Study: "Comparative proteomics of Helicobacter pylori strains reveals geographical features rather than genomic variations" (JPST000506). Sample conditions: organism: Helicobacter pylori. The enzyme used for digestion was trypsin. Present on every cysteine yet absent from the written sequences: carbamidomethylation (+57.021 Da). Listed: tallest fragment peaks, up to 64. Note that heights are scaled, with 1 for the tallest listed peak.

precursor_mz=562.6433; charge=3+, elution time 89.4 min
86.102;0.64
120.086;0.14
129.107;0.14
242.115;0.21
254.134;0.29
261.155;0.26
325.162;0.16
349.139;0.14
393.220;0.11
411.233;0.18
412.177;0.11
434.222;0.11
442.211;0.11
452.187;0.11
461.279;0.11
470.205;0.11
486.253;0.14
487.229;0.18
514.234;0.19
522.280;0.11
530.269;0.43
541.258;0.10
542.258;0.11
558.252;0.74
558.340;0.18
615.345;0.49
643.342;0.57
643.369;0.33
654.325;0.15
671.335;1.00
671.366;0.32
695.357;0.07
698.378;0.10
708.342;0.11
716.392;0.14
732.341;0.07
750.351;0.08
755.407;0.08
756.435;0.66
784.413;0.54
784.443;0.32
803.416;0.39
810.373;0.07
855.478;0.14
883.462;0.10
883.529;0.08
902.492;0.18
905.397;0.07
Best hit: NRDTAIIVSTGPSLNK
Posterior probability: 99%
Precursor error: -1.6 ppm | Cleavages seen: 8 of 15 | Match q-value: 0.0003 | Precursor neutral mass: 1684.908 Da | Residues the ladder does not order: N1-T4, A5-I6, G11-P12, S13-L14, N15-K16
Explained peaks:
242.115  internal GPS
261.155  y2
461.279  y4
470.205  b4-NH3
487.229  b4
615.345  y6
654.325  b6-NH3
671.335  b6
698.378  y7-H2O
716.392  y7
756.435  a7
784.443  b7
803.416  y8
902.492  y9